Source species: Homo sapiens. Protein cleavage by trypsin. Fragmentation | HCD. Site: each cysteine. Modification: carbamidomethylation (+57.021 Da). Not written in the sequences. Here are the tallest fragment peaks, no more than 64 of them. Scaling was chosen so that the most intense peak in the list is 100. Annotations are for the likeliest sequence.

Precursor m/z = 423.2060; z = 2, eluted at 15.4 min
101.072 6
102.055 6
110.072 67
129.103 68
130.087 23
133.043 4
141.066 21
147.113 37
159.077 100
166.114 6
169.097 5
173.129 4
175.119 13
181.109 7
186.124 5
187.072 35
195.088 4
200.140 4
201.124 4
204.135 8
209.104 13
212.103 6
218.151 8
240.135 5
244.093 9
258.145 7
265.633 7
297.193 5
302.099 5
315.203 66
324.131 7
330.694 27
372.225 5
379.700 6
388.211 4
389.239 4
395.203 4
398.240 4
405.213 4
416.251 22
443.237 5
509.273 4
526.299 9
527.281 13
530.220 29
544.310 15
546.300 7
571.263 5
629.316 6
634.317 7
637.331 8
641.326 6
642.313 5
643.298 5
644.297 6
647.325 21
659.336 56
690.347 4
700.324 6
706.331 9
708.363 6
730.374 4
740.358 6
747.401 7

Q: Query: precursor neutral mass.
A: Neutral mass = 2 × (m/z − 1.00728) = 844.397 Da.

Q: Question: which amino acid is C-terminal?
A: Lysine, written K.

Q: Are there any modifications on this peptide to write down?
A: No reportable modification.

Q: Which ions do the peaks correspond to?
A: imm Q = 101.072, y1-H2O = 129.103, y1-NH3 = 130.087, y1 = 147.113, a2 = 159.077, int(PA) = 169.097, b2 = 187.072, y2-H2O = 200.140, y2-NH3 = 201.124, y2 = 218.151, int(DQ) = 244.093, y3-H2O = 297.193, b3 = 302.099, y3 = 315.203, y4-H2O = 398.240, y4 = 416.251, y5-H2O = 526.299, y5-NH3 = 527.281, y5 = 544.310, y6-H2O = 641.326, y6-NH3 = 642.313, y6 = 659.336, y7 = 730.374

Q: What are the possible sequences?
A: DADQTPAK [99%]